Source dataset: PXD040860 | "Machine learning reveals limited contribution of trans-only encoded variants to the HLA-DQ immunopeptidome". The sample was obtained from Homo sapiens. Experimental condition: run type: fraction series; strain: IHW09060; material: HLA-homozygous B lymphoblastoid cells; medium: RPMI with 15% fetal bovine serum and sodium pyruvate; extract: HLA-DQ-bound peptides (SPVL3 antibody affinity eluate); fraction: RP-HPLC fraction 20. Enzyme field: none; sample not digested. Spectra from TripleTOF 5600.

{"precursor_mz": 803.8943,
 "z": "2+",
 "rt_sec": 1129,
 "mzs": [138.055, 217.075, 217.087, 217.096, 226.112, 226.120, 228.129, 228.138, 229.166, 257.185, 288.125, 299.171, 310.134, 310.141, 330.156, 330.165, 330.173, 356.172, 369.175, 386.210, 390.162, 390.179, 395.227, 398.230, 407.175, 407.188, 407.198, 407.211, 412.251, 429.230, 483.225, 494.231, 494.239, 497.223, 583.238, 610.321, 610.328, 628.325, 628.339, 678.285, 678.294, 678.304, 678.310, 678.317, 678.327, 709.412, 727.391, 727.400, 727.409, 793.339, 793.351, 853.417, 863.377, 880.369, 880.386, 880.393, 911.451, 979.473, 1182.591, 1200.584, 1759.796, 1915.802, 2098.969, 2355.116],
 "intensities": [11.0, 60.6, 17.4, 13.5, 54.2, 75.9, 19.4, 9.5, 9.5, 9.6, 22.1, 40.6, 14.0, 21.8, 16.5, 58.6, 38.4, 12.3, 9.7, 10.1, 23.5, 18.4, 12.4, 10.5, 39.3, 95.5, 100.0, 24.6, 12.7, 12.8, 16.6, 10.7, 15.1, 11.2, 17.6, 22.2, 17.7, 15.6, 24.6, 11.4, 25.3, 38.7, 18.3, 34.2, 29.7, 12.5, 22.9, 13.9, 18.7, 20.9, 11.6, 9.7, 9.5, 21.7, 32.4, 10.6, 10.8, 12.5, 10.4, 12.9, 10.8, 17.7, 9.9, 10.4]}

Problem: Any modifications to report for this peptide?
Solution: No.

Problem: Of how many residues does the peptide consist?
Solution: Its length is 15 residues.

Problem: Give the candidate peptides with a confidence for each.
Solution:
  SELVQAVSDPSSPQY, very strong, 99%

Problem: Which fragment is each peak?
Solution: b2 = 217.087, VQA internal = 299.171, y2 = 310.141, b3 = 330.165, PSSP internal = 369.175, QAVS internal = 386.210, y3-NH3 = 390.162, y3 = 407.188, LVQA internal = 412.251, b4 = 429.230, y4 = 494.231, b6-H2O = 610.321, b6 = 628.325, y6 = 678.310, b7-H2O = 709.412, b7 = 727.400, y7 = 793.339, y8 = 880.369, b9-H2O = 911.451, y9 = 979.473, b12-H2O = 1182.591, b12 = 1200.584